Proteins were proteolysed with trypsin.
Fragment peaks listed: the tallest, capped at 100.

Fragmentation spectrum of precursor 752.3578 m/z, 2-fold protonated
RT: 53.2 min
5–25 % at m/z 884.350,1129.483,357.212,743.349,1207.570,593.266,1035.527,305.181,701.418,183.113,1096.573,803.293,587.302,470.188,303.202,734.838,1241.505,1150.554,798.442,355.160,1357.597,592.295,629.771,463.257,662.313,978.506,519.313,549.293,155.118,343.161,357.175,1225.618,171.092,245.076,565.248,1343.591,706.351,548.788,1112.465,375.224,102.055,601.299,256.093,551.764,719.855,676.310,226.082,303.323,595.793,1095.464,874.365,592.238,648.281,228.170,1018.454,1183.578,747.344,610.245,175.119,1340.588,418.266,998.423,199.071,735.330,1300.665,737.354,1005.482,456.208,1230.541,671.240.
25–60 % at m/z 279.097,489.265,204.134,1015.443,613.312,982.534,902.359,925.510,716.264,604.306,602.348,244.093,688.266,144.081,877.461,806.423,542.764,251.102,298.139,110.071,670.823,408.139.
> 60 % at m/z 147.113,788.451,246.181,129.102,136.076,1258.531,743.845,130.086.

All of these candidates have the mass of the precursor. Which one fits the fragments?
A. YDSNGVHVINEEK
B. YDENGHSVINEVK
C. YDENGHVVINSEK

Answer B: YDENGHSVINEVK. How many b and y ions does each candidate match? 6 for A, 26 for B and 14 for C.

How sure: 99%
Peak assignments: 147.11 = y(1); 788.45 = y(7); 246.18 = y(2); 129.10 = y(1)-H2O; 136.08 = immonium Y; 1258.53 = b(11); 743.85 = parent-NH3²⁺; 130.09 = y(1)-NH3; 279.10 = b(2); 489.27 = y(4); 1015.44 = b(9); 613.31 = y(11)²⁺; 982.53 = y(9); 902.36 = b(8); 925.51 = y(8); 716.26 = b(6); 604.31 = y(11)-H2O²⁺; 602.35 = y(5); 244.09 = int. EN; 688.27 = a(6); 251.10 = a(2); 110.07 = immonium H; 670.82 = y(12)²⁺; 408.14 = b(3); 884.35 = b(8)-H2O; 1129.48 = b(10); 357.21 = y(3)-H2O; 743.35 = parent-H2O²⁺; 701.42 = y(6); 1096.57 = y(10); 803.29 = b(7); 1241.51 = b(11)-NH3; 1357.60 = b(12); 629.77 = b(11)²⁺; 463.26 = y(8)²⁺; 662.31 = y(12)-NH3²⁺; 343.16 = int. NEV; 357.18 = int. INE; 1225.62 = y(11); 245.08 = int. DE; 565.25 = b(10)²⁺; 548.79 = y(10)²⁺; 1112.47 = b(10)-NH3; 375.22 = y(3); 102.06 = immonium E; 226.08 = int. EN-H2O; 874.37 = a(8); 228.17 = y(2)-H2O; 1340.59 = b(12)-NH3; 998.42 = b(9)-NH3; 1230.54 = a(11)